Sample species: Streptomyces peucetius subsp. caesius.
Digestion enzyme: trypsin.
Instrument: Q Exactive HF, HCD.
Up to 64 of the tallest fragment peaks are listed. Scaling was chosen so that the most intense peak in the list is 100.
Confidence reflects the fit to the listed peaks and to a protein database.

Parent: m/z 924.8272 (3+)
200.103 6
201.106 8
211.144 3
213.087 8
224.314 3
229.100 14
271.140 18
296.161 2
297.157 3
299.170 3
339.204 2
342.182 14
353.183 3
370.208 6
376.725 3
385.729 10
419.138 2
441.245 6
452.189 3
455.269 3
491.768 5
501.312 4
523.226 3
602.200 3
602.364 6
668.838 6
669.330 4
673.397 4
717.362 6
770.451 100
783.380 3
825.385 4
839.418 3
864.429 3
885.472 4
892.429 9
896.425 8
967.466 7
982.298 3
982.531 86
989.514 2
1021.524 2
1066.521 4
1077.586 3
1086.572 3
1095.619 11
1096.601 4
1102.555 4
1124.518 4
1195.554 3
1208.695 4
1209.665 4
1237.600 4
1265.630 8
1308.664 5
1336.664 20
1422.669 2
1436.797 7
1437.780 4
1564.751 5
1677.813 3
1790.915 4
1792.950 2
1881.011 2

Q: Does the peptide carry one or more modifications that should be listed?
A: None.

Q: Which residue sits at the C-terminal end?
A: Arginine (R).

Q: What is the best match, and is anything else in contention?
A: AAQVAGGEAHPIYAPMLLPDPATAAALR (99%)

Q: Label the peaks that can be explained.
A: y5 at 501.312, y6 at 602.364, y7 at 673.397, y8 at 770.451, y8++ at 385.729, y9 at 885.472, y10 at 982.531, y10++ at 491.768, y11 at 1095.619, y12 at 1208.695, y14 at 1436.797, y18 at 1881.011, b3 at 271.140, b4 at 370.208, b5 at 441.245, b10 at 892.429, b12 at 1102.555, b13 at 1265.630, b14 at 1336.664, b14++ at 668.838, b15++ at 717.362, b16 at 1564.751, b17 at 1677.813, b17++ at 839.418, b18 at 1790.915, y8-H2O++ at 376.725, y11-H2O at 1077.586, b4-NH3 at 353.183, a10 at 864.429, a14 at 1308.664, int AQ at 200.103, int PM-CO at 201.106, int PI at 211.144, int PD at 213.087, int PM at 229.100, int AQV at 299.170, int PML at 342.182, int PMLL at 455.269